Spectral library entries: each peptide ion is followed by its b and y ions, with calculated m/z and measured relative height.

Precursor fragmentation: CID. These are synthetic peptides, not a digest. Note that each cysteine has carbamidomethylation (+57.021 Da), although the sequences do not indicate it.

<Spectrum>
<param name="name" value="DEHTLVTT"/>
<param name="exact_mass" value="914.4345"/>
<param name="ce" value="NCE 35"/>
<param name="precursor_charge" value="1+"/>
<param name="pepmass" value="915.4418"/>
<mz>320.182 382.136 433.266 483.183 534.313 596.267 671.372 695.336 796.384 800.415</mz>
<int>0.1 2.7 0.4 10.9 1.0 31.8 7.0 100.0 37.7 3.6</int>
<ann>"y3" "b3" "y4" "b4" "y5" "b5" "y6" "b6" "b7" "y7"</ann>
</Spectrum>

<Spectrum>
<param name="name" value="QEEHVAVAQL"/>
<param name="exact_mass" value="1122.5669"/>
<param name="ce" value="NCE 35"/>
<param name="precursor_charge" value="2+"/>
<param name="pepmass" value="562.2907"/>
<mz>258.108 260.160 312.143 331.198 347.661 369.219 387.151 397.196 430.266 432.714 433.740 496.743 498.261 501.303 524.210 600.372 623.278 694.315 737.430 793.384 864.421 866.473 992.480 995.516</mz>
<int>0.7 14.2 0.1 23.2 0.1 0.5 0.8 3.5 6.9 11.6 0.3 100.0 1.6 3.5 1.5 1.3 3.6 7.9 0.6 40.5 33.9 2.2 3.6 0.3</int>
<ann>"b2" "y2" "b5^2" "y3" "b6^2" "y7^2" "b3" "b7^2" "y4" "b8^2" "y8^2" "b9^2" "y9^2" "y5" "b4" "y6" "b5" "b6" "y7" "b7" "b8" "y8" "b9" "y9"</ann>
</Spectrum>

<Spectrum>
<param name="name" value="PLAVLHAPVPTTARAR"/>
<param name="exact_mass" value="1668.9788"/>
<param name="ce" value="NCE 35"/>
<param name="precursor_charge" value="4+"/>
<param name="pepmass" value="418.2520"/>
<mz>158.436 175.119 192.119 211.144 237.151 246.156 258.152 282.181 291.175 316.200 323.526 338.198 347.205 351.719 381.250 386.725 400.245 402.257 430.586 436.259 463.609 473.294 475.617 487.288 494.334 498.305 499.296 520.304 524.983 574.342 588.833 599.353 631.393 634.872 645.375 675.390 694.910 702.430 730.428 748.441 772.442 799.482 871.511 898.551 968.564 995.604 1039.601</mz>
<int>0.2 2.0 0.1 12.6 0.3 2.7 0.7 2.8 0.8 100.0 26.0 8.7 14.9 66.9 14.4 47.1 11.9 1.5 14.2 6.0 12.0 1.5 1.9 1.6 19.0 0.7 1.3 81.2 45.5 0.9 9.4 0.8 7.7 0.4 4.3 0.7 0.5 6.2 0.2 0.1 1.8 0.1 0.1 0.1 0.1 0.1 0.1</int>
<ann>"y4^3" "y1" "y5^3" "b2" "y4^2" "y2" "y7^3" "b3" "y8^3" "b6^2" "y9^3" "y6^2" "y10^3" "b7^2" "b4" "y7^2" "b8^2" "y3" "y12^3" "y8^2" "y13^3" "y4" "b14^3" "y14^3" "b5" "b10^2" "b15^3" "y10^2" "y15^3" "y5" "y11^2" "b12^2" "b6" "b13^2" "y12^2" "y6" "y13^2" "b7" "y14^2" "b15^2" "y7" "b8" "y8" "b9" "y9" "b10" "y10"</ann>
</Spectrum>

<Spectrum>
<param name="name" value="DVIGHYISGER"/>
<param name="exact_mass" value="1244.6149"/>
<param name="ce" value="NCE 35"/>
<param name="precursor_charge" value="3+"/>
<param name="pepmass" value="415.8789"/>
<mz>175.119 181.095 215.103 224.611 281.153 304.162 328.187 343.169 361.183 362.685 399.711 431.214 443.227 448.215 459.725 516.267 522.267 536.259 561.299 565.801 685.330 724.362 798.414 861.421 885.446 918.443 942.468</mz>
<int>0.6 0.1 10.9 0.8 0.2 0.2 1.9 0.1 0.8 0.3 1.7 1.2 0.8 3.8 17.3 100.0 0.2 0.2 0.2 0.1 0.2 0.2 0.2 0.1 0.1 0.1 0.1</int>
<ann>"y1" "y3^2" "b2" "y4^2" "y5^2" "y2" "b3" "b6^2" "y3" "y6^2" "b7^2" "y7^2" "b8^2" "y4" "y8^2" "y9^2" "b5" "b10^2" "y5" "y10^2" "b6" "y6" "b7" "y7" "b8" "y8" "b9"</ann>
</Spectrum>

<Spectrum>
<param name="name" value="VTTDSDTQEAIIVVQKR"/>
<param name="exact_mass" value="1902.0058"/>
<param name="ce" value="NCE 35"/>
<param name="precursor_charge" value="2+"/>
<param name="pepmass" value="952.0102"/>
<mz>302.171 303.214 417.198 431.272 504.230 528.332 530.341 592.362 619.257 629.409 642.885 700.399 720.305 742.493 743.915 801.428 848.363 851.952 855.577 902.476 926.615 977.406 1048.443 1055.657 1161.527 1183.716 1274.611 1284.763 1373.679 1399.790 1472.748 1486.822 1600.807 1601.849 1702.897 1728.901</mz>
<int>0.6 4.9 3.2 25.9 3.3 3.5 50.2 1.2 8.6 80.6 14.4 8.4 5.4 100.0 65.3 13.0 10.2 46.6 50.0 23.1 62.5 8.8 14.8 46.4 21.0 28.5 14.4 50.0 11.0 10.4 5.6 8.0 1.8 3.8 3.6 3.7</int>
<ann>"b3" "y2" "b4" "y3" "b5" "y9^2" "y4" "y10^2" "b6" "y5" "y11^2" "y12^2" "b7" "y6" "y13^2" "y14^2" "b8" "y15^2" "y7" "y16^2" "y8" "b9" "b10" "y9" "b11" "y10" "b12" "y11" "b13" "y12" "b14" "y13" "b15" "y14" "y15" "b16"</ann>
</Spectrum>

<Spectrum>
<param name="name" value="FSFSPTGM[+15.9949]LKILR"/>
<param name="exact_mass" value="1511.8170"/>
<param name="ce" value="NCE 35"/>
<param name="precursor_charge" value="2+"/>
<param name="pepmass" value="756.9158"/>
<mz>235.108 288.203 382.176 395.254 401.287 469.208 522.815 529.382 566.261 566.331 639.866 642.466 667.309 683.382 724.330 789.502 846.523 871.365 947.571 984.450 1044.623 1112.544 1131.655 1225.629 1278.724 1338.713 1365.756</mz>
<int>8.1 7.2 12.5 1.9 14.7 22.0 39.1 17.5 31.2 31.2 41.3 25.1 12.1 27.3 30.3 4.3 18.2 1.8 9.8 5.2 100.0 6.6 15.6 5.1 3.3 10.2 2.5</int>
<ann>"b2" "y2" "b3" "y6^2" "y3" "b4" "y9^2" "y4" "b5" "y10^2" "y11^2" "y5" "b6" "y12^2" "b7" "y6" "y7" "b8" "y8" "b9" "y9" "b10" "y10" "b11" "y11" "b12" "y12"</ann>
</Spectrum>

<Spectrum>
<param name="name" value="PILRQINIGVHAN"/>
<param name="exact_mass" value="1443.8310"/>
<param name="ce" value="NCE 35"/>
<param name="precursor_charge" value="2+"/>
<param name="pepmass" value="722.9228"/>
<mz>324.228 341.157 419.233 440.225 474.803 480.329 497.247 503.314 552.848 561.312 608.388 610.331 617.854 621.378 656.896 674.396 835.515 837.458 948.599 965.516 1005.620 1104.689 1121.617 1241.748</mz>
<int>4.1 14.6 0.2 0.3 0.2 4.4 12.5 1.8 4.3 0.3 14.9 6.8 1.8 88.1 100.0 8.0 10.5 0.6 22.0 0.8 7.3 53.3 0.6 0.3</int>
<ann>"b3" "y3" "y8^2" "y4" "b8^2" "b4" "y5" "b9^2" "b10^2" "y10^2" "b5" "y6" "y11^2" "b11^2" "b12^2" "y12^2" "b7" "y8" "b8" "y9" "b9" "b10" "y10" "b11"</ann>
</Spectrum>

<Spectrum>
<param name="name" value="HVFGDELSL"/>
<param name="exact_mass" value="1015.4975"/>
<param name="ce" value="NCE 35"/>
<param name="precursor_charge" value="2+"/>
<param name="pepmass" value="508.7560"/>
<mz>219.134 221.116 237.135 332.218 343.151 384.203 399.693 441.224 443.209 461.261 556.251 576.288 633.309 685.294 780.377 798.378 879.446 885.410</mz>
<int>30.4 0.1 1.0 3.1 0.1 0.7 14.2 0.2 100.0 1.3 2.3 0.2 0.5 9.0 1.7 58.9 0.1 31.9</int>
<ann>"y2" "b4^2" "b2" "y3" "b6^2" "b3" "b7^2" "b4" "b8^2" "y4" "b5" "y5" "y6" "b6" "y7" "b7" "y8" "b8"</ann>
</Spectrum>